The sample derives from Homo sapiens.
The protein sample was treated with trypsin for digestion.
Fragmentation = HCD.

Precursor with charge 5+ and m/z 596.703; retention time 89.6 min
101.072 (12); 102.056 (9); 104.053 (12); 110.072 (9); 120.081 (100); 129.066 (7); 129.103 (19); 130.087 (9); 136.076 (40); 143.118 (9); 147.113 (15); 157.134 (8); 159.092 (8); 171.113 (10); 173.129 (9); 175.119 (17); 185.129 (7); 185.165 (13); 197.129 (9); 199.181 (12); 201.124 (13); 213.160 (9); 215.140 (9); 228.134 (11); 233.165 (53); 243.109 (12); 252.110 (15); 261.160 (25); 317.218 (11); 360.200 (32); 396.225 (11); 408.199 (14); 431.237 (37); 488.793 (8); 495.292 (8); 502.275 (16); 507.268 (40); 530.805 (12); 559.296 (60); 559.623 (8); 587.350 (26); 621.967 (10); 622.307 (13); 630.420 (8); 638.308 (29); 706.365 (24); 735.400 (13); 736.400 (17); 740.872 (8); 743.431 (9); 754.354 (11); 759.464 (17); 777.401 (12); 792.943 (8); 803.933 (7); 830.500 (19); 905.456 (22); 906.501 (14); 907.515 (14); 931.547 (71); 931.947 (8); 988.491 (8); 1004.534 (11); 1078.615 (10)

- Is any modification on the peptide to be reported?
  None to report.

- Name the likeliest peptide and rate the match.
  NHGVVMPDANKENTLNQLVGAAFGAAGQR
ID confidence: high, 99%

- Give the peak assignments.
  - immonium Q, 101.072
- immonium E, 102.056
- immonium M, 104.053
- immonium H, 110.072
- immonium F, 120.081
- internal GA, 129.066
- y1, 175.119
- internal LV-CO, 185.165
- internal TL-H2O, 197.129
- internal LV, 213.160
- internal TL, 215.140
- internal LN, 228.134
- internal NQ, 243.109
- b2, 252.110
- y3, 360.200
- b4, 408.199
- y4, 431.237
- y5, 502.275
- b5, 507.268
- y6, 559.296
- b6, 638.308
- y7, 706.365
- b14^2, 754.354
- y8, 777.401
- y10, 905.456
- b17^2, 931.947
- b18^2, 988.491
- y11, 1004.534

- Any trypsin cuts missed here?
  1 in total, after K11.

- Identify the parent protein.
  Methylmalonate-semialdehyde/malonate-semialdehyde dehydrogenase [acylating], mitochondrial (ALDH6A1, Q02252), residues 288 to 316.